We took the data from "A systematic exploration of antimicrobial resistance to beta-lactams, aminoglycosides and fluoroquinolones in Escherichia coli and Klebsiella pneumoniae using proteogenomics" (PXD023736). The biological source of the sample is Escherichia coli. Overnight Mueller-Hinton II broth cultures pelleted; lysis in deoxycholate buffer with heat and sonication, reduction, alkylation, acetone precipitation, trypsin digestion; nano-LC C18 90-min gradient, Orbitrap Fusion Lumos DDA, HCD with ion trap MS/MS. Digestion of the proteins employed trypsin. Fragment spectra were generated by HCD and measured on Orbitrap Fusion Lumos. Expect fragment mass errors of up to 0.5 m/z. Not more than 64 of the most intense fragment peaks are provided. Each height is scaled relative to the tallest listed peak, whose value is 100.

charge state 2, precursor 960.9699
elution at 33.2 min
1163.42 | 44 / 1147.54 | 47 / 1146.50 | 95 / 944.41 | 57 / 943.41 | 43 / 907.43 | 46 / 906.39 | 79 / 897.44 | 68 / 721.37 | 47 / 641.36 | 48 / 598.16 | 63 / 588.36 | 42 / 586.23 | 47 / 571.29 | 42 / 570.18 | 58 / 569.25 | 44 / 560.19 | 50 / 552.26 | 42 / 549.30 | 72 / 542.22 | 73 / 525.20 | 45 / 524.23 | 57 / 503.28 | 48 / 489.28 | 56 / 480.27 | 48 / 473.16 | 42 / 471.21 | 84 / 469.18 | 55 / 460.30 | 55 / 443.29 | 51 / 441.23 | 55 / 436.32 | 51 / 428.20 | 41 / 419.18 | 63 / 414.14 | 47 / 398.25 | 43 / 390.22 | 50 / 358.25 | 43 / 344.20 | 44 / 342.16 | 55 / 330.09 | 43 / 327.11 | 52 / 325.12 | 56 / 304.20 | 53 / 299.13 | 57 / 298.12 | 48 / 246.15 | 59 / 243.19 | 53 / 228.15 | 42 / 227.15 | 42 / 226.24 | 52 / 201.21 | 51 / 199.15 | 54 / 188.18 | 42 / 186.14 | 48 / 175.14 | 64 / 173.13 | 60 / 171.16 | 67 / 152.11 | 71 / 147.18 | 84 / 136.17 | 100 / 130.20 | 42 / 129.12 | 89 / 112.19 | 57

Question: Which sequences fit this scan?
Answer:
1. VTDGSGAAVQEGQGDLW[Trp->Kynurenin]VK, probability 90%

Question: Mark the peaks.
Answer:
- 147.18: y1
- 246.15: y2
- 436.32: y3
- 549.30: y4
- 721.37: y6
- 906.39: y8
- 1163.42: y10
- 201.21: b2
- 460.30: b5
- 588.36: b7
- 129.12: y1-18
- 228.15: y2-18
- 298.12: b3-18
- 570.18: b7-18
- 173.13: a2
- 907.43: y8 iso1

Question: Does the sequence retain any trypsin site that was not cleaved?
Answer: No missed cleavages.